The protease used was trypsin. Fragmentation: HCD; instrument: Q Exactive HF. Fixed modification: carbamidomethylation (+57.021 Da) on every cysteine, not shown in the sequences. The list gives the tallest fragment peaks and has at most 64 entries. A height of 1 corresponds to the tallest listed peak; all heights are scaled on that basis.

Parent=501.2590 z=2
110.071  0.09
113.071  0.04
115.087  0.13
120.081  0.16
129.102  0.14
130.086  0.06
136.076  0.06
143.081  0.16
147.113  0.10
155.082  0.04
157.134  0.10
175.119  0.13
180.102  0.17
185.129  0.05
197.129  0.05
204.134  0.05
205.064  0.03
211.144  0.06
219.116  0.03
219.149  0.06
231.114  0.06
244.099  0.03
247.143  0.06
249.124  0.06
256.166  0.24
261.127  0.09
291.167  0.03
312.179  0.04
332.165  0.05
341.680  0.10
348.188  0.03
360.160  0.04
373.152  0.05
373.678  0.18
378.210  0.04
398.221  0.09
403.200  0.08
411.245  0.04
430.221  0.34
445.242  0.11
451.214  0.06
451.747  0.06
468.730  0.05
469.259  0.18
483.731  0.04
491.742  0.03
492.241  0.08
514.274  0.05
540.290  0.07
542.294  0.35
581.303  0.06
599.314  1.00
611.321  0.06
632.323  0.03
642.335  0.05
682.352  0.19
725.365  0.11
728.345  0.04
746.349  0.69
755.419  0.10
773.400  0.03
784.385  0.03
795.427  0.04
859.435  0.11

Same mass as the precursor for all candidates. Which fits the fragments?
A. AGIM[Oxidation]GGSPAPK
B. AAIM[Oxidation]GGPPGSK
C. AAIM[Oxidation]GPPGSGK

Answer: C, AAIM[Oxidation]GPPGSGK. Number of matched b and y ions: 1 for A, 11 for B and 14 for C.

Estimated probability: 99%
Peak annotations:
| m/z | ion |
|---|---|
| 115.087 | a2 |
| 129.102 | y1-H2O |
| 130.086 | y1-NH3 |
| 143.081 | b2 |
| 147.113 | y1 |
| 155.082 | GP internal |
| 157.134 | AI-CO internal |
| 185.129 | AI internal |
| 204.134 | y2 |
| 205.064 | M[Oxidation]G internal |
| 256.166 | b3 |
| 261.127 | IM[Oxidation] internal |
| 291.167 | y3 |
| 332.165 | AIM[Oxidation] internal |
| 341.680 | y8-CH4SO^2+ |
| 348.188 | y4 |
| 373.678 | y8^2+ |
| 398.221 | y9-CH4SO^2+ |
| 403.200 | b4 |
| 430.221 | y9^2+ |
| 445.242 | y5 |
| 469.259 | p-CH4SO^2+ |
| 542.294 | y6 |
| 581.303 | y7-H2O |
| 599.314 | y7 |
| 682.352 | y8-CH4SO |
| 728.345 | y8-H2O |
| 746.349 | y8 |
| 859.435 | y9 |